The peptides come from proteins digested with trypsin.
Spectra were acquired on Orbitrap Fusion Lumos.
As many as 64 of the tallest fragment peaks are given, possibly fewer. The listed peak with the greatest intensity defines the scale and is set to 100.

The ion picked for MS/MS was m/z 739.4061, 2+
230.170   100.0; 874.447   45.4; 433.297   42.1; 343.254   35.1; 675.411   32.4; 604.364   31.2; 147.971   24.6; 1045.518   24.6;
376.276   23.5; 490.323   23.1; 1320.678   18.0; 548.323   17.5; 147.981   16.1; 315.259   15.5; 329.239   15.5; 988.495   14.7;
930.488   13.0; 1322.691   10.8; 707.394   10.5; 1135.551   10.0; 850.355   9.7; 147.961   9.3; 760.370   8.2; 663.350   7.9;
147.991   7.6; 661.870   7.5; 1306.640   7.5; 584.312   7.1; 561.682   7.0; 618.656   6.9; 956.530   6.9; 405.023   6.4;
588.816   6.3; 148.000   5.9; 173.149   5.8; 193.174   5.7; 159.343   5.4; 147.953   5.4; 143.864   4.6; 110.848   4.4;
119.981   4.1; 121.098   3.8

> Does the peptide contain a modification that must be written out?
Yes, the peptide bears a TMT 6/10/11-plex tag on the N-terminus and a TMT 6/10/11-plex tag on K9.

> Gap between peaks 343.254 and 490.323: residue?
Between the peaks lies a gap of 147.069, matching phenylalanine (F), for which the residue mass is 147.068.

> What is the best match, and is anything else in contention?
{"(+229.16)-LFNPNDDGK(+229.16)": "very high"}

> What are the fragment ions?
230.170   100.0 intact tag; 874.447   45.4 y6; 433.297   42.1 y2; 343.254   35.1 b1; 675.411   32.4 ?; 604.364   31.2 b3; 147.971   24.6 ?; 1045.518   24.6 b7;
376.276   23.5 y1; 490.323   23.1 b2; 1320.678   18.0 ?; 548.323   17.5 y3; 147.981   16.1 ?; 315.259   15.5 a1; 329.239   15.5 ?; 988.495   14.7 y7;
930.488   13.0 b6; 1322.691   10.8 ?; 707.394   10.5 ?; 1135.551   10.0 y8; 850.355   9.7 ?; 147.961   9.3 ?; 760.370   8.2 y5-NH3; 663.350   7.9 y4;
147.991   7.6 ?; 661.870   7.5 ?; 1306.640   7.5 ?; 584.312   7.1 ?; 561.682   7.0 ?; 618.656   6.9 ?; 956.530   6.9 ?; 405.023   6.4 ?;
588.816   6.3 ?; 148.000   5.9 ?; 173.149   5.8 ?; 193.174   5.7 ?; 159.343   5.4 ?; 147.953   5.4 ?; 143.864   4.6 ?; 110.848   4.4 ?;
119.981   4.1 ?; 121.098   3.8 ?